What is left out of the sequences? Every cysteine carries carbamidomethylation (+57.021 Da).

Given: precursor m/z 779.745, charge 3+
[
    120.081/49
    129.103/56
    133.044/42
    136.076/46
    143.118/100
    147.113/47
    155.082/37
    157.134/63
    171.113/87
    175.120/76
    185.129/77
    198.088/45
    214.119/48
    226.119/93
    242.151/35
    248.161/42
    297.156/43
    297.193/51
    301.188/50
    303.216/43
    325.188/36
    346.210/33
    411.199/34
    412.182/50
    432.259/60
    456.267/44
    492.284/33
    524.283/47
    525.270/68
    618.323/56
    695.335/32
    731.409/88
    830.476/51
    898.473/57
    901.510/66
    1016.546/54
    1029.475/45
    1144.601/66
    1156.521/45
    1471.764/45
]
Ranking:
1. QSVNLPGAVNGGVQDAVLADEKR - 0.99
Chemical formula: C98H165N31O35 | Explained intensity: 70% | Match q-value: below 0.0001 | Protein's organism: Neurospora crassa | Observed mass: 2336.213 Da
Peak annotations: {"143.12": "int AV-CO", "155.08": "int PG", "157.13": "int LA-CO", "171.11": "int AV", "175.12": "y1", "185.13": "int LA", "198.09": "b2-H2O", "214.12": "int VN", "226.12": "int PGA", "297.16": "b3-H2O", "303.22": "y2", "325.19": "int NLP", "411.20": "b4-H2O", "412.18": "b4-NH3", "432.26": "y3", "524.28": "b5-H2O", "525.27": "b5-NH3", "618.32": "y5", "731.41": "y6", "830.48": "y7", "898.47": "y18++", "901.51": "y8", "1016.55": "y9", "1144.60": "y10", "1471.76": "y14"}

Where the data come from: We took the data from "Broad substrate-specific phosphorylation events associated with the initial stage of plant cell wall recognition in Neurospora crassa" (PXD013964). The biological source of the sample is Neurospora crassa. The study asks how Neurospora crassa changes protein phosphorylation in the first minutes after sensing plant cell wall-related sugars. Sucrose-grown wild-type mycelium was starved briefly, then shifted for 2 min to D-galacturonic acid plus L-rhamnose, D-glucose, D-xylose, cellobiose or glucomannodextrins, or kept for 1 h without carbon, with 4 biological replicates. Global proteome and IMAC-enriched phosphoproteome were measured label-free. The sample: strain: FGSC 2489; genotype: wild type; medium: Vogel's salts, pre-grown on 2% sucrose; treatment: D-xylose; dose: 2 mM; time: 2 minute. Cleavage enzyme: trypsin. Mass spectrometer: Q Exactive.